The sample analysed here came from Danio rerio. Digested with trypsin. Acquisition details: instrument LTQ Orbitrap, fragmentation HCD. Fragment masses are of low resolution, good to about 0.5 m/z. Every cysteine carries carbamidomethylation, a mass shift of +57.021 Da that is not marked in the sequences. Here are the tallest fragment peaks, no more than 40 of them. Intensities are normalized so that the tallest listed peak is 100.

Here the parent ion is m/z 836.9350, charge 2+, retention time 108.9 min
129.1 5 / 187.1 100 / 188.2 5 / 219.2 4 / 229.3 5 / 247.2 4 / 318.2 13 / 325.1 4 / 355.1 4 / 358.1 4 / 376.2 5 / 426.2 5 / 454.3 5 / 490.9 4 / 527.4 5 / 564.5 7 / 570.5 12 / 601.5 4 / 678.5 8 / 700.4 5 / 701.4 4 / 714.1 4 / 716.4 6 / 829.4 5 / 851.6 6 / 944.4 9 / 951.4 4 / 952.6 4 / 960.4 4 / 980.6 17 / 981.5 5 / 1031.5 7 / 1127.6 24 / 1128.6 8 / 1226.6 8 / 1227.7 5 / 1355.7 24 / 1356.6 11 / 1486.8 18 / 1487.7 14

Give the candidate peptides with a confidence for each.
KLIGDPNLEFVEMPA [99%]

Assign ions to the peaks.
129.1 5 ? / 187.1 100 y2 / 188.2 5 ? / 219.2 4 ? / 229.3 5 ? / 247.2 4 ? / 318.2 13 y3 / 325.1 4 ? / 355.1 4 b3 / 358.1 4 ? / 376.2 5 ? / 426.2 5 ? / 454.3 5 ? / 490.9 4 b9^2 / 527.4 5 b5 / 564.5 7 b10^2 / 570.5 12 ? / 601.5 4 ? / 678.5 8 b12^2 / 700.4 5 ? / 701.4 4 ? / 714.1 4 ? / 716.4 6 ? / 829.4 5 ? / 851.6 6 b8 / 944.4 9 ? / 951.4 4 ? / 952.6 4 a9 / 960.4 4 ? / 980.6 17 b9 / 981.5 5 b9 iso1 / 1031.5 7 y9-H2O / 1127.6 24 b10 / 1128.6 8 b10 iso1 / 1226.6 8 b11 / 1227.7 5 b11 iso1 / 1355.7 24 b12 / 1356.6 11 b12 iso1 / 1486.8 18 b13 / 1487.7 14 b13 iso1

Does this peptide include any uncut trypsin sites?
1, namely after K1.

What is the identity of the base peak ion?
Ion: y2. m/z: 187.1. Corresponds to the last 2 residues (PA), charge 1+.